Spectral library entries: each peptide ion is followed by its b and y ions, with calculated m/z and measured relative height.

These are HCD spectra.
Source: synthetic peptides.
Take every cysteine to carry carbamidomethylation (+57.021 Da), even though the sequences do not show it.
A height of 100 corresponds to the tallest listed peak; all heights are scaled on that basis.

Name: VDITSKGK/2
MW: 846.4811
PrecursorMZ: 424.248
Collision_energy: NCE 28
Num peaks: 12
147.113 7 y1
204.134 8 y2
215.103 58 b2
317.200 23 y6++
328.187 6 b3
332.229 12 y3
374.714 16 y7++
419.261 29 y4
429.234 2 b4
520.309 100 y5
633.393 92 y6
748.420 98 y7

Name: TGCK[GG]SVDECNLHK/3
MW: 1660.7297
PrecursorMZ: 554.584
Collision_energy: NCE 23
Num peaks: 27
147.113 39 y1
159.076 38 b2
284.172 21 y2
319.107 12 b3
336.168 25 y5++
374.176 23 b6++
397.256 15 y3
400.690 79 y6++
431.690 25 b7++
458.203 63 y7++
496.211 22 b8++
507.737 20 y8++
511.299 20 y4
551.253 40 y9++
561.245 24 b4
648.277 23 b5
671.329 45 y5
672.322 100 y10++
689.790 11 b11++
747.345 21 b6
752.338 89 y11++
758.319 95 b12++
780.848 71 y12++
800.372 40 y6
862.372 39 b7
915.399 94 y7
991.415 9 b8

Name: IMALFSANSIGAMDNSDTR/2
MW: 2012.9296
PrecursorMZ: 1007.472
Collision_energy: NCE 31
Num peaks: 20
175.119 6 y1
245.132 43 b2
276.167 58 y2
316.169 80 b3
391.194 6 y3
429.253 12 b4
478.226 7 y4
592.269 35 y5
707.295 11 y6
838.336 28 y7
909.373 15 y8
966.395 100 y9
1079.479 31 y10
1166.511 35 y11
1280.554 44 y12
1351.591 26 y13
1438.623 74 y14
1585.691 56 y15
1698.775 6 y16
1769.812 9 y17

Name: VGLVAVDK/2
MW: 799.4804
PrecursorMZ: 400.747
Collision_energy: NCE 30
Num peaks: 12
147.113 13 y1
157.097 15 b2
262.140 39 y2
270.181 28 b3
322.703 1 y6++
361.208 27 y3
369.250 1 b4
432.245 57 y4
440.287 9 b5
531.314 65 y5
644.398 21 y6
701.419 100 y7

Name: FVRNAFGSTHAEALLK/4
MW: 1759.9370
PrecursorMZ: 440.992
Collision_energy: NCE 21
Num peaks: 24
147.113 3 y1
247.144 2 b2
260.197 2 y2
294.666 9 b5++
342.857 1 y10+++
368.200 4 b6++
373.189 1 b10+++
391.232 3 y7++
391.880 8 y11+++
441.756 9 y8++
444.318 1 y4
485.272 6 y9++
505.607 40 y14+++
513.783 100 y10++
517.288 6 b4
538.630 30 y15+++
573.361 2 y5
587.317 24 y11++
588.325 26 b5
644.398 5 y6
694.839 4 b13++
735.394 1 b6
751.381 3 b14++
781.457 1 y7

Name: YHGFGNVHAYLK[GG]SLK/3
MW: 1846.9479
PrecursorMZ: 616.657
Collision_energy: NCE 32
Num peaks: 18
147.113 27 y1
260.197 10 y2
301.130 82 b2
347.229 13 y3
358.151 17 b3
456.709 12 b8++
492.228 18 b9++
537.309 20 y8++
589.367 15 y4
672.375 18 y11++
676.284 14 b6
702.451 11 y5
745.909 20 y12++
774.420 100 y13++
842.950 9 y14++
865.514 38 y6
936.551 57 y7
1073.610 29 y8

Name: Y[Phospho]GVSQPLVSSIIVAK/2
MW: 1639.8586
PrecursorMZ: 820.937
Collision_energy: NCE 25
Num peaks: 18
147.113 2 y1
218.150 6 y2
301.058 5 b2
317.218 5 y3
400.127 16 b3
430.302 4 y4
487.159 9 b4
513.832 8 y10++
577.861 3 y11++
615.217 19 b5
717.451 16 y7
816.519 8 y8
825.354 2 b7
924.423 4 b8
929.603 3 y9
1026.656 100 y10
1154.714 9 y11
1241.746 18 y12

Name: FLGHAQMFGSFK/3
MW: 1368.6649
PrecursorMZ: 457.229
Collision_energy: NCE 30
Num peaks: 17
147.113 45 y1
261.160 11 b2
294.181 31 y2
327.672 3 b6++
381.213 20 y3
438.235 55 y4
455.240 4 b4
526.277 9 b5
526.753 60 y9++
555.263 91 y10++
585.303 53 y5
611.805 69 y11++
654.336 22 b6
716.344 34 y6
785.376 14 b7
844.402 33 y7
915.439 100 y8

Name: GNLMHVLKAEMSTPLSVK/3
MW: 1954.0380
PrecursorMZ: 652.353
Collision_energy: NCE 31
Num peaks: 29
147.113 64 y1
172.072 86 b2
246.181 18 y2
285.156 73 b3
333.213 32 y3
416.196 5 b4
482.773 18 b9++
543.350 100 y5
547.295 30 b10++
553.255 36 b5
595.826 18 y11++
612.815 5 b11++
644.398 27 y6
701.902 16 y13++
706.855 14 b13++
731.430 91 y7
765.408 61 b7
770.432 84 y14++
835.952 34 y15++
855.439 14 b16++
862.470 84 y8
892.494 20 y16++
893.503 20 b8
991.513 41 y9
1062.550 48 y10
1093.582 11 b10
1190.645 14 y11
1303.729 16 y12
1402.797 5 y13

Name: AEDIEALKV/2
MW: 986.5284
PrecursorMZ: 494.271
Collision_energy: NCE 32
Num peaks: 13
118.086 25 y1
201.087 100 b2
246.181 76 y2
316.114 79 b3
359.265 21 y3
429.198 83 b4
430.302 27 y4
558.241 8 b5
559.345 46 y5
629.278 5 b6
672.429 24 y6
787.456 95 y7
916.499 13 y8

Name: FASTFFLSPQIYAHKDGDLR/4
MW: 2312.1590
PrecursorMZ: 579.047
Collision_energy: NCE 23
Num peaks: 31
219.113 20 b2
288.203 20 y2
306.145 2 b3
352.190 1 y6++
407.193 2 b4
456.238 2 y8++
460.251 2 y4
471.581 72 y12+++
500.592 21 y13+++
537.770 7 y9++
538.286 6 y14+++
554.261 6 b5
575.278 7 y5
587.309 4 y15+++
594.312 10 y10++
636.332 9 y16+++
658.341 6 y11++
670.014 2 y17+++
699.025 12 y18+++
701.329 15 b6
706.868 100 y12++
722.704 2 y19+++
750.384 56 y13++
806.926 22 y14++
814.413 7 b7
840.432 2 y7
880.460 12 y15++
901.445 2 b8
953.994 4 y16++
1074.533 1 y9
1126.557 1 b10

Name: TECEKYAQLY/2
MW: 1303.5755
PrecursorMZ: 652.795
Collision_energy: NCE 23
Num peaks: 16
182.081 68 y1
231.098 34 b2
295.165 37 y2
391.128 11 b3
505.716 39 b8++
520.171 8 b4
537.750 8 y8++
562.258 55 b9++
648.266 8 b5
785.419 8 y6
811.329 8 b6
882.366 21 b7
914.462 11 y7
1010.425 100 b8
1074.492 37 y8
1123.509 42 b9

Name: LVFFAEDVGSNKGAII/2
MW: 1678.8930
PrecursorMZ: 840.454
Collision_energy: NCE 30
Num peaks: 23
132.102 7 y1
213.160 100 b2
245.186 37 y2
360.228 60 b3
501.340 15 y5
507.297 12 b4
578.334 8 b5
615.382 10 y6
682.846 5 b13++
702.414 12 y7
707.376 8 b6
759.436 59 y8
822.403 18 b7
921.472 7 b8
973.531 29 y10
978.493 3 b9
1102.574 31 y11
1173.611 39 y12
1320.679 18 y13
1364.684 4 b13
1435.722 27 b14
1467.748 11 y14
1548.806 4 b15

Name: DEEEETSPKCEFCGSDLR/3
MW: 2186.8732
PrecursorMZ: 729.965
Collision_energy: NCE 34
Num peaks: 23
175.119 22 y1
245.077 64 b2
288.203 100 y2
374.119 19 b3
403.230 4 y3
490.262 6 y4
503.162 5 b4
547.283 30 y5
636.279 15 y10++
684.805 43 y11++
707.314 33 y6
728.321 12 y12++
778.845 5 y13++
843.367 4 y14++
854.383 29 y7
907.888 11 y15++
972.409 10 y16++
983.425 17 y8
1143.456 41 y9
1271.551 9 y10
1334.505 4 b11
1368.604 20 y11
1455.635 4 y12